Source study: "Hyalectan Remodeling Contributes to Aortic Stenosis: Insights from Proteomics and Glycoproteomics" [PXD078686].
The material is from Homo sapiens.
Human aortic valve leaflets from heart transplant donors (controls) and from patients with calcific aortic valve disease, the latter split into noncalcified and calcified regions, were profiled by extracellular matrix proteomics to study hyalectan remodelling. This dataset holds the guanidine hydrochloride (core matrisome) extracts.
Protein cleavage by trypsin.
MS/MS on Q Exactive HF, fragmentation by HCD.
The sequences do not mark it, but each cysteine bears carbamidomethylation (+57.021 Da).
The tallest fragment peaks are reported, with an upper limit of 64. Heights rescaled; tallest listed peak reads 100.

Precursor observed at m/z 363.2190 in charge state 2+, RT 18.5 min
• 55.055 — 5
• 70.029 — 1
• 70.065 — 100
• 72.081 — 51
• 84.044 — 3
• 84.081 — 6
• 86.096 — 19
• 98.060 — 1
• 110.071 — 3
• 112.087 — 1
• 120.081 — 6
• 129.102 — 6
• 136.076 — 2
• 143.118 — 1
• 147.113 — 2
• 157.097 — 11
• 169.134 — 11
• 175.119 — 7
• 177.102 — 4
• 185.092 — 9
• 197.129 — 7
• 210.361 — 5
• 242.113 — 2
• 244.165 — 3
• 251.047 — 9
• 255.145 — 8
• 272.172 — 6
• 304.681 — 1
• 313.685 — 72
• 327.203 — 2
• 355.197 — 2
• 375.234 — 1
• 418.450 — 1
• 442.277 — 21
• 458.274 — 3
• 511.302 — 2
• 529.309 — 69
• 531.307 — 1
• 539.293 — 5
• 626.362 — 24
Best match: VPSGLPR
Est. probability: 0.99
PTMs: none; Chemical formula: C32H56N10O9; Calculated mass: 724.4232 Da; Precursor error: +0.4 ppm
Peak labels: y1 (175.119), y2 (272.172), y4 (442.277), y5 (529.309), y6 (626.362), y6++ (313.685), b2 (197.129), y2-NH3 (255.145), y5-H2O (511.302), y6-H2O++ (304.681), a2 (169.134), int(PS-CO) (157.097), int(PS) (185.092), int(PSG) (242.113), int(PSGL) (355.197), imm(P) (70.065), imm(V) (72.081), imm(L/I) (86.096), imm(R-NH3) (112.087)